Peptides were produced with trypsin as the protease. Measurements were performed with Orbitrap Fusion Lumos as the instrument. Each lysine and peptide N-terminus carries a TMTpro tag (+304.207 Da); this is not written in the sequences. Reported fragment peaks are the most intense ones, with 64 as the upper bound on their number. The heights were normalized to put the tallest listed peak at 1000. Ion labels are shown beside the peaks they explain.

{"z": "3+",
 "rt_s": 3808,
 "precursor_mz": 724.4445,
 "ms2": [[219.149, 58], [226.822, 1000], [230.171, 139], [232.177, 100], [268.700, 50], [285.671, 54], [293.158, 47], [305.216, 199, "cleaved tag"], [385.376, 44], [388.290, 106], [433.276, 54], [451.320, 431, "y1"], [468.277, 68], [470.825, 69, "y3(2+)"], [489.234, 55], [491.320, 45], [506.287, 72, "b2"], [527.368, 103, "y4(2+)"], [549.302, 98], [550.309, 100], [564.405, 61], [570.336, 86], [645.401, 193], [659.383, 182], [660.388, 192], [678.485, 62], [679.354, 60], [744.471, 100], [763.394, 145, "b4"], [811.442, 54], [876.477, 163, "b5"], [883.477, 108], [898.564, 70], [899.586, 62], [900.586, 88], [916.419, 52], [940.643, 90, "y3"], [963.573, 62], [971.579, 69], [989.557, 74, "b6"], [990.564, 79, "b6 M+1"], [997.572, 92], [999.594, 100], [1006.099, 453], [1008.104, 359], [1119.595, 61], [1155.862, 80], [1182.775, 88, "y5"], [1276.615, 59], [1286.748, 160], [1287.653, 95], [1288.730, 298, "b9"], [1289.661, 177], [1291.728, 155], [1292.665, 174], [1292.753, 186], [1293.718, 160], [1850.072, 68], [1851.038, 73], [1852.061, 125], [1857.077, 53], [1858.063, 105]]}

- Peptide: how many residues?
  A total of 11 residues.

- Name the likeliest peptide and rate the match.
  {"NSQELIELGKK": 0.99}